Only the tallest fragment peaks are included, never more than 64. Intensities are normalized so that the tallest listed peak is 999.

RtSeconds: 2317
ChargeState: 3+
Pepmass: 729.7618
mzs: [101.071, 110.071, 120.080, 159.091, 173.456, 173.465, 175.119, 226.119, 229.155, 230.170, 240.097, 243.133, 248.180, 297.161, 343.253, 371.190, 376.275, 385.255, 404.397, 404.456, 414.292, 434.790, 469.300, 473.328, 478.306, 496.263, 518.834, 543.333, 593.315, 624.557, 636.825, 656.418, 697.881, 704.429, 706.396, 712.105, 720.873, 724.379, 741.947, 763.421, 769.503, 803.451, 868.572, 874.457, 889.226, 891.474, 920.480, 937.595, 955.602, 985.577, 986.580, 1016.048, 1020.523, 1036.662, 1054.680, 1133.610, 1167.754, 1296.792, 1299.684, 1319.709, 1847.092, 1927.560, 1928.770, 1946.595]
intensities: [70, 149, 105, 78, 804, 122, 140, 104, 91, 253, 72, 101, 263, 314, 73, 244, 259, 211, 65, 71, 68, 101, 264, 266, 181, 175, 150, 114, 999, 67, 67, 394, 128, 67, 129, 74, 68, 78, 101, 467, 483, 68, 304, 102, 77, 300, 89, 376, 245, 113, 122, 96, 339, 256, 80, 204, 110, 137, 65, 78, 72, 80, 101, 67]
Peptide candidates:
  [TMT6plex]-LAELLVSVLEQGLPPSHR: high, 99%
Modifications: a TMT 6/10/11-plex tag on the N-terminus | Molecular formula: C96[13C]4H168N25[15N]O28 | Theoretical neutral mass: 2186.2626 Da | Cleavages seen: 15 of 17 | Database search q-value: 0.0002 | From protein: Chaperone Ric-8A (RIC8A, Q9NPQ8) | Taxon: Homo sapiens | Measured neutral mass: 2186.264 Da | Order not shown by the fragments: P15-H17
Interpreted peaks:
* 593.32 = y5
* 769.50 = b5
* 763.42 = y7
* 656.42 = b4
* 937.60 = b7-H2O
* 1020.52 = y9
* 297.16 = y5++
* 868.57 = b6
* 891.47 = y8
* 1036.66 = b8-H2O
* 230.17 = cleaved tag
* 955.60 = b7
* 371.19 = int(LEQ)
* 1133.61 = y10
* 496.26 = y4
* 110.07 = Imm-H
* 175.12 = y1
* 1296.79 = b10
* 706.40 = y6
* 543.33 = b3
* 1167.75 = b9
* 874.46 = y8-NH3
* 243.13 = int(EL)
* 1054.68 = b8
* 1319.71 = y12
* 343.25 = b1
* 101.07 = Imm-Q
* 414.29 = b2

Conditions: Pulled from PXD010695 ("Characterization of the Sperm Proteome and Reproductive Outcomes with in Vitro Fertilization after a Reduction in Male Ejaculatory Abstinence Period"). Biological source: Homo sapiens. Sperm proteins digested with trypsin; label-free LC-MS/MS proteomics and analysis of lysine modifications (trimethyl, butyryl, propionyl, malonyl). Recorded for this sample: material: sperm from semen; clinical group: normal. Peptides were generated by digestion with trypsin. The instrument in this experiment was Orbitrap Fusion; ions were fragmented by HCD.